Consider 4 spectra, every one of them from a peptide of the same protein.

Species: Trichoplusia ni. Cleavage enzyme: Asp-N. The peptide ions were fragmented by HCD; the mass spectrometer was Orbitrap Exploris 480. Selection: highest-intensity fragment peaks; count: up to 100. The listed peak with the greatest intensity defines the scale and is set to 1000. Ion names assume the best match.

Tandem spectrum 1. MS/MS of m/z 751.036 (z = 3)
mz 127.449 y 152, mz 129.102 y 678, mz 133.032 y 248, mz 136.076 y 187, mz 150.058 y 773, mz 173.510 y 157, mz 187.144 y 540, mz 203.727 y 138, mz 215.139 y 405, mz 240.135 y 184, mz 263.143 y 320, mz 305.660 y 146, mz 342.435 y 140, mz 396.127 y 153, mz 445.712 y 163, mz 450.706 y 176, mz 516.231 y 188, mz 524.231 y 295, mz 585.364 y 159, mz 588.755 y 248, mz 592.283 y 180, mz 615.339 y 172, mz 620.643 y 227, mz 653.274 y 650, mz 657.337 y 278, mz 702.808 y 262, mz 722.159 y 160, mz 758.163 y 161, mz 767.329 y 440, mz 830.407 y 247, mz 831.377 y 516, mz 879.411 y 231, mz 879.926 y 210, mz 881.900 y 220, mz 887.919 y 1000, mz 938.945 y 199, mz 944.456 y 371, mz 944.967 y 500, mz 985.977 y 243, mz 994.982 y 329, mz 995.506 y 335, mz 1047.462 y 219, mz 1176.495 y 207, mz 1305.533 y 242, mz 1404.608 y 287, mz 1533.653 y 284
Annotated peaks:
150.058	y1
263.143	y2
657.337	b6
1047.462	b9
524.231	b9(2+)
1176.495	b10
588.755	b10(2+)
1305.533	b11
653.274	b11(2+)
1404.608	b12
702.808	b12(2+)
1533.653	b13
767.329	b13(2+)
831.377	b14(2+)
887.919	b15(2+)
944.456	b16(2+)
994.982	b17(2+)
450.706	b8-H2O(2+)
879.411	b15-NH3(2+)
985.977	b17-H2O(2+)
187.144	int IT-CO
215.139	int IT
First choice: DKRAGEC(cam)TEEEVEKIITIM (0.98)

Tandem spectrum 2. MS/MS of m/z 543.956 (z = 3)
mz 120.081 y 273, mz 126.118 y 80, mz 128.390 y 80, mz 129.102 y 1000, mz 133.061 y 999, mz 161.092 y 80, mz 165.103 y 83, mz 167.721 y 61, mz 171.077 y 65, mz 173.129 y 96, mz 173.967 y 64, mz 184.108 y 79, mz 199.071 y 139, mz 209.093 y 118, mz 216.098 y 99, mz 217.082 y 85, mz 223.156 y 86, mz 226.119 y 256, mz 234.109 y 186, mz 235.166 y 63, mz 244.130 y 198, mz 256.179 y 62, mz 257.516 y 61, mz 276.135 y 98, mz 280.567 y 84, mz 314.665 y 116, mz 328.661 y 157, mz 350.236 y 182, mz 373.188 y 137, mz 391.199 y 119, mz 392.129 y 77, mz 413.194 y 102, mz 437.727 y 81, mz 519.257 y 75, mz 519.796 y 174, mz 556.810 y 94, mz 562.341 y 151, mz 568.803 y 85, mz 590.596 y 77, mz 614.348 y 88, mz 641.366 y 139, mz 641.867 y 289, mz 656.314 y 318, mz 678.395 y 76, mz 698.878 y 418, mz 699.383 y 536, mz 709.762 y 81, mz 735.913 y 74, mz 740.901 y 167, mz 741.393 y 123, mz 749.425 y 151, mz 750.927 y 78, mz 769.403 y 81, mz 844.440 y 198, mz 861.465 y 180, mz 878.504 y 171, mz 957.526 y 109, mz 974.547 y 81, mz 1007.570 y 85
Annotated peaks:
133.061	y1
234.109	y2
861.465	y7
974.547	y8
244.130	b2
391.199	b3
519.257	b4
656.314	b5
328.661	b5(2+)
769.403	b6
519.796	b8(2+)
641.867	b10(2+)
698.878	b11(2+)
216.098	y2-H2O
217.082	y2-NH3
844.440	y7-NH3
957.526	y8-NH3
226.119	b2-H2O
373.188	b3-H2O
276.135	int FQ
413.194	int FQH
120.081	imm F
699.383	b11(2+) iso1
First choice: DKFQHILRIMNTN (0.99)

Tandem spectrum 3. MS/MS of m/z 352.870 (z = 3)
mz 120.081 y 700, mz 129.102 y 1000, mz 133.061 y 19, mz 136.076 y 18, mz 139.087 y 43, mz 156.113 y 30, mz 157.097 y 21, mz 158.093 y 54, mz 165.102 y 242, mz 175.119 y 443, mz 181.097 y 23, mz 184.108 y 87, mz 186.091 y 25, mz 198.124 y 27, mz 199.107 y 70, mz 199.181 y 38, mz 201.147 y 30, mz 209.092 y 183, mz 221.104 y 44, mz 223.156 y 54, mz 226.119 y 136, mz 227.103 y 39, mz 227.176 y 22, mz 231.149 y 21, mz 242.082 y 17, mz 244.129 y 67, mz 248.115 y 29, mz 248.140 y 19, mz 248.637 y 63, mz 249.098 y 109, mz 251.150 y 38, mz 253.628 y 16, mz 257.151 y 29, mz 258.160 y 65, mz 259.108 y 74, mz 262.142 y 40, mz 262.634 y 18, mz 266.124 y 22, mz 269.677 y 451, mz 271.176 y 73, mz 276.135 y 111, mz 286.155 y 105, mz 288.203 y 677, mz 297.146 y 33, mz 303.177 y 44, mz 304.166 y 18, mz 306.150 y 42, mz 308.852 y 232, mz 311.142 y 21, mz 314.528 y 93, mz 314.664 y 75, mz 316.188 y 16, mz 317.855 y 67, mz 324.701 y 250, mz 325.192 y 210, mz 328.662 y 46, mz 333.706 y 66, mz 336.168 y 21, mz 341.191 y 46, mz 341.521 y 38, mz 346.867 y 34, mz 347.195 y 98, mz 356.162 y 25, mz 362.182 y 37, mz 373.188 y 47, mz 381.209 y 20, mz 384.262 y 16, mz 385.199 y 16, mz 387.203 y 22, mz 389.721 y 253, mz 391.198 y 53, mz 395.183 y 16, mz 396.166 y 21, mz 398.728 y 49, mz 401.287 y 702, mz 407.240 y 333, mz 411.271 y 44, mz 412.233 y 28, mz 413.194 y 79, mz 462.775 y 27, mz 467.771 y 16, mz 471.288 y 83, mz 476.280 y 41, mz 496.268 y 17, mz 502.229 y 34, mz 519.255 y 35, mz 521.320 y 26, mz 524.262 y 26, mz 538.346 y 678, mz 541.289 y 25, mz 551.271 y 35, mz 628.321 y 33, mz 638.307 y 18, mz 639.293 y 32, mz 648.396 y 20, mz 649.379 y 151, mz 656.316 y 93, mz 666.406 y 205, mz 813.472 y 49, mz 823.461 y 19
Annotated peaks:
175.119	y1
288.203	y2
401.287	y3
201.147	y3(2+)
538.346	y4
269.677	y4(2+)
666.406	y5
333.706	y5(2+)
813.472	y6
407.240	y6(2+)
471.288	y7(2+)
314.528	y7(3+)
244.129	b2
391.198	b3
519.255	b4
656.316	b5
328.662	b5(2+)
385.199	b6(2+)
158.093	y1-NH3
271.176	y2-NH3
384.262	y3-NH3
521.320	y4-NH3
649.379	y5-NH3
325.192	y5-NH3(2+)
398.728	y6-NH3(2+)
462.775	y7-NH3(2+)
226.119	b2-H2O
227.103	b2-NH3
373.188	b3-H2O
502.229	b4-NH3
638.307	b5-H2O
639.293	b5-NH3
628.321	a5
346.867	p-H2O(3+)
347.195	p-NH3(3+)
199.181	int IL-CO
223.156	int HI-CO
227.176	int IL
248.140	int FQ-CO
251.150	int HI
266.124	int QH
276.135	int FQ
413.194	int FQH
541.289	int KFQH
120.081	imm F
First choice: DKFQHILR (0.99)

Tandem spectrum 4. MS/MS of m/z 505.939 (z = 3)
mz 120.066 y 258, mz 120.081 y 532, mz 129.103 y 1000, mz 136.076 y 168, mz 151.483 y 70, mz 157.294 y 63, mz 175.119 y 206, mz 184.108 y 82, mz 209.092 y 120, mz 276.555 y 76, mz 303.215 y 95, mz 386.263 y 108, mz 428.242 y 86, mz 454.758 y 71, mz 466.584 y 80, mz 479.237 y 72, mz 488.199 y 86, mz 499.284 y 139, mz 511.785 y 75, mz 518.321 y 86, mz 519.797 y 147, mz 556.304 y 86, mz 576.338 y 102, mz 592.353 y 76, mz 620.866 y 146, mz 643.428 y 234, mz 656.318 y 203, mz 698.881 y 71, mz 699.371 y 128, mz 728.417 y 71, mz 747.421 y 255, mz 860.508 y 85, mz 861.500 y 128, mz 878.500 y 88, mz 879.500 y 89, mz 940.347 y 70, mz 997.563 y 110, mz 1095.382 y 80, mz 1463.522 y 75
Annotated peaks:
120.066	y1
747.421	y6
860.508	y7
997.563	y8
499.284	y8(2+)
656.318	b5
519.797	b8(2+)
576.338	b9(2+)
698.881	b11(2+)
120.081	imm F
First choice: DKFQHILRIMNT (0.98)

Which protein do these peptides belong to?
Small ribosomal subunit protein uS13 (LOC113493481, A0A2H4WW82).

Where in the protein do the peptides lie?
DKFQHILR (7-14), DKFQHILRIMNT (7-18), DKFQHILRIMNTN (7-19), DKRAGECTEEEVEKIITIM (53-71).

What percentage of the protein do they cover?
21% of the sequence (32 out of 152 residues).